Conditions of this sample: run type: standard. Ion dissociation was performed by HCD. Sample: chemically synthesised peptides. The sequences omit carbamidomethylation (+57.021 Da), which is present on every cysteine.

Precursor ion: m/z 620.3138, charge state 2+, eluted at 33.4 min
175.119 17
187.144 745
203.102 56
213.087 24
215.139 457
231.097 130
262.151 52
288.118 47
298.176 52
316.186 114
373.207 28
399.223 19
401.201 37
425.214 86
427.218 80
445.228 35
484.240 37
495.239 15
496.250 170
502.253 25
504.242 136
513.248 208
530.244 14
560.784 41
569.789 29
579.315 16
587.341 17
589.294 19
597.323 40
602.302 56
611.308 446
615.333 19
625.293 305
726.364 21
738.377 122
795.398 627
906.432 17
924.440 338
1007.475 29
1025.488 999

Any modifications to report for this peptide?
No, none.

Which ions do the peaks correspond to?
175.119 is y1 | 187.144 is a2 | 203.102 is internal TE-CO | 213.087 is internal TE-H2O | 215.139 is b2 | 231.097 is internal TE | 262.151 is y2 | 288.118 is internal TEG | 298.176 is b3-H2O | 316.186 is b3 | 401.201 is internal LTEG | 425.214 is y3 | 427.218 is b4-H2O | 445.228 is b4 | 484.240 is b5-H2O | 496.250 is y4 | 502.253 is b5 | 504.242 is y9-H2O++ | 513.248 is y9++ | 560.784 is y10-H2O++ | 569.789 is y10++ | 587.341 is a6 | 597.323 is b6-H2O | 611.308 is parent-H2O++ | 615.333 is b6 | 625.293 is y5 | 726.364 is b7-H2O | 738.377 is y6 | 795.398 is y7 | 906.432 is y8-H2O | 924.440 is y8 | 1007.475 is y9-H2O | 1025.488 is y9

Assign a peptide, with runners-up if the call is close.
TLTEGLEAYSR [confident, 99%]

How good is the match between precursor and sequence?
By calculation the m/z is 620.3144, which means an error of -1.0 ppm.

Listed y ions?
y1, y2, y3, y4, y5, y6, y7, y8, y9 and y10.